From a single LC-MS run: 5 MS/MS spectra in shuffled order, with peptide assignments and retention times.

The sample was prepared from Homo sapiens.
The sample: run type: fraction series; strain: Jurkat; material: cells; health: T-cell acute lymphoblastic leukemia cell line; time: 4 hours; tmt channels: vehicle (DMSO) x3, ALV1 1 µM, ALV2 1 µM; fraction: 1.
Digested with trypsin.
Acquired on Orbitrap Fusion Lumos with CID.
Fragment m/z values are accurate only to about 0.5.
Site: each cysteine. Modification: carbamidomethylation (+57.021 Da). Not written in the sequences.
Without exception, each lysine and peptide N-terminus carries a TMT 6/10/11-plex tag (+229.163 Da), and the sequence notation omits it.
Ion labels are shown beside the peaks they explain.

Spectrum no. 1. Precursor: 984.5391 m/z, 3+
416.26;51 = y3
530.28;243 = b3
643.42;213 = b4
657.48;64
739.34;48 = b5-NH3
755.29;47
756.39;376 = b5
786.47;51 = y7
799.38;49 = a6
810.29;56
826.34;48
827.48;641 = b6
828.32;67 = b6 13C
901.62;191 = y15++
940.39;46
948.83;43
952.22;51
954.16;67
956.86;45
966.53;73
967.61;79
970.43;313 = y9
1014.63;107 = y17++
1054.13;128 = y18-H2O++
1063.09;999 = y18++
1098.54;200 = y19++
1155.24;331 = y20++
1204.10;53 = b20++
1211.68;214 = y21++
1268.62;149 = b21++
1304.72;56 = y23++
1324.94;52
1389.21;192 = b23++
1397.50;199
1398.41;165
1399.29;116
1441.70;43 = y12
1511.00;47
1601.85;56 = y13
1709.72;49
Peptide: NGEILAPPESLCGGKPSGIAELQR (secure, 99%)
RT (min): 128.5

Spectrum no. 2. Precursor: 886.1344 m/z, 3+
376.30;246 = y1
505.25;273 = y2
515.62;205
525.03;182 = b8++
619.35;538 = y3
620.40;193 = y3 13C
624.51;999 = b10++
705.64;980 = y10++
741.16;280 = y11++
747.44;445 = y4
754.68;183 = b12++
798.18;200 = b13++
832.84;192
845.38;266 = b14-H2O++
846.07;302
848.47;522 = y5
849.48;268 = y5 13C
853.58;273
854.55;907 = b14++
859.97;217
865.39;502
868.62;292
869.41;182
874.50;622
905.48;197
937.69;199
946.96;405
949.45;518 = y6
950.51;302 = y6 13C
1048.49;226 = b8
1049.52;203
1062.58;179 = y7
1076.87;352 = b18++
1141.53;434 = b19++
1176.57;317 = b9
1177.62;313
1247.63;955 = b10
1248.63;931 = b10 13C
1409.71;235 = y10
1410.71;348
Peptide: TVEMGTSIQAPYSLTTQNEK (secure, 99%)
RT (min): 125.3

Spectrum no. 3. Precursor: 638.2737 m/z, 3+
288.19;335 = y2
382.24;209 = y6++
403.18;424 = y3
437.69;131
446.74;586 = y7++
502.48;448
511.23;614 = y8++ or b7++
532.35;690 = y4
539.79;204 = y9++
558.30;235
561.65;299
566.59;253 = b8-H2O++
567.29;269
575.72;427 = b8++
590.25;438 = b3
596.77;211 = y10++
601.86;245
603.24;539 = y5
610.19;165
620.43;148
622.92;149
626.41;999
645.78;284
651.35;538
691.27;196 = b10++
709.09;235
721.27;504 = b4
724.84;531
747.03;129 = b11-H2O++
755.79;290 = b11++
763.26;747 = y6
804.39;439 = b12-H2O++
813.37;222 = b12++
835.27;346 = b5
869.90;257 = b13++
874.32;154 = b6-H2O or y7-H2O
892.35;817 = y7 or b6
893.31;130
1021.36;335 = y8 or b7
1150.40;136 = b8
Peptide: ACEMNGEECAEDLR (secure, 99%)
RT (min): 29.4

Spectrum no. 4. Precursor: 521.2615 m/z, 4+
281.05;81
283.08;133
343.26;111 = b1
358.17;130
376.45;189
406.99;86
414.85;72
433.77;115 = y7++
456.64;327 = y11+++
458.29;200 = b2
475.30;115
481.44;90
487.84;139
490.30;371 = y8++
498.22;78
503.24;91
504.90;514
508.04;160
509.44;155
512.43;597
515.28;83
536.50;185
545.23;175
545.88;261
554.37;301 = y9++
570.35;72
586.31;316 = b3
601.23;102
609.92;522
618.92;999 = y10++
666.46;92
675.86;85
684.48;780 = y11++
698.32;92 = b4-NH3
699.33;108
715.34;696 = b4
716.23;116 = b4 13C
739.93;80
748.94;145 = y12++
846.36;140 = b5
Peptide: LDQEMEQLNHHTTTR (secure, 99%)
RT (min): 34.3

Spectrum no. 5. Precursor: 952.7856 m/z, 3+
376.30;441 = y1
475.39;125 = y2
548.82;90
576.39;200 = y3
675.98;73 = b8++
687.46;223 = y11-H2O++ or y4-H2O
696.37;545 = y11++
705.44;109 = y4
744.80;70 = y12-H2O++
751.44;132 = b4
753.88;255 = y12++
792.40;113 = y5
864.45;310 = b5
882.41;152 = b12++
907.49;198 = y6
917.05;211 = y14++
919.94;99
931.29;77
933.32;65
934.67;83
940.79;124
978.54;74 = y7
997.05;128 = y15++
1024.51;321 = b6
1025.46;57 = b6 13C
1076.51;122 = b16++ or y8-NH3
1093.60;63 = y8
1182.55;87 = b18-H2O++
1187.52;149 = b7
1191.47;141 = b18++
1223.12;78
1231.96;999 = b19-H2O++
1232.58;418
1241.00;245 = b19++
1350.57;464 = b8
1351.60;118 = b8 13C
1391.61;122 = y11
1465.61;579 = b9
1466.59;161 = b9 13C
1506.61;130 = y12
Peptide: CFTLLCYYDPNSDADSETVK (secure, 99%)
RT (min): 174.7